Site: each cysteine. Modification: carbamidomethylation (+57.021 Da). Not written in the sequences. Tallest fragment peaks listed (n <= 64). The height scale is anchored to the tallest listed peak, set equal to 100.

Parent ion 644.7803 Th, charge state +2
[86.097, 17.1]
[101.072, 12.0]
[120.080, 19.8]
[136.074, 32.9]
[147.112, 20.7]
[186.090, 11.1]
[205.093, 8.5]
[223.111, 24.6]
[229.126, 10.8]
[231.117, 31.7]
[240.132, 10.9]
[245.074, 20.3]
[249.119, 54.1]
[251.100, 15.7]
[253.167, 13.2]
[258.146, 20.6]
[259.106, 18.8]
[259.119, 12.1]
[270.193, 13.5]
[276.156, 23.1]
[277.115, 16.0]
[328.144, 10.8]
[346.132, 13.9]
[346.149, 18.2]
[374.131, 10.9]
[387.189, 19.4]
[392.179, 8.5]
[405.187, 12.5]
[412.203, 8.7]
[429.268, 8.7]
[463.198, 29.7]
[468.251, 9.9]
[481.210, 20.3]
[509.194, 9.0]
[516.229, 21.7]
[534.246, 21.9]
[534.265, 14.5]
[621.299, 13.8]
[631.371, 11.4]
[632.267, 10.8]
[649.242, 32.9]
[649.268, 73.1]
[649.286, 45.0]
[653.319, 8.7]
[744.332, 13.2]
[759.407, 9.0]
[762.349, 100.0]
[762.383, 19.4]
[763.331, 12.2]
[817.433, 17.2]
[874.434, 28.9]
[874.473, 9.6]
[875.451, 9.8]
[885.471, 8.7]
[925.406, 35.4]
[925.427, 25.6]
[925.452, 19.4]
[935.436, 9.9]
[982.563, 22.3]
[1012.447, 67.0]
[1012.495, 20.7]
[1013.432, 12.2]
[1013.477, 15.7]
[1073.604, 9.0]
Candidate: EFSYLDEEEK [secure]
Modified residues: none
Formula: C57H81N11O23
Precursor mass error: -3.6 ppm
Source protein: DnaJ homolog subfamily C member 2 (DNAJC2, Q99543)
Taxon: Homo sapiens
Observed mass: 1287.546 Da
Residues whose order the peaks leave open: E1-F2
Marked peaks: 147.112 [y1], 276.156 [y2], 534.246 [y4], 649.268 [y5], 762.349 [y6], 925.406 [y7], 1012.447 [y8], 277.115 [b2], 258.146 [y2-H2O], 387.189 [y3-H2O], 516.229 [y4-H2O], 744.332 [y6-H2O], 259.106 [b2-H2O], 509.194 [b4-H2O], 249.119 [a2], 245.074 [DE internal], 251.100 [SY internal], 392.179 [YLD internal], 86.097 [imm L/I], 120.080 [imm F], 136.074 [imm Y]

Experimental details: Species of origin: Homo sapiens. The sample: strain: 201B7 induced pluripotent stem cell line (passage 32); material: cell lysate tryptic digest. Proteins were subjected to digestion with trypsin. Mass spectrometer used: TripleTOF 5600.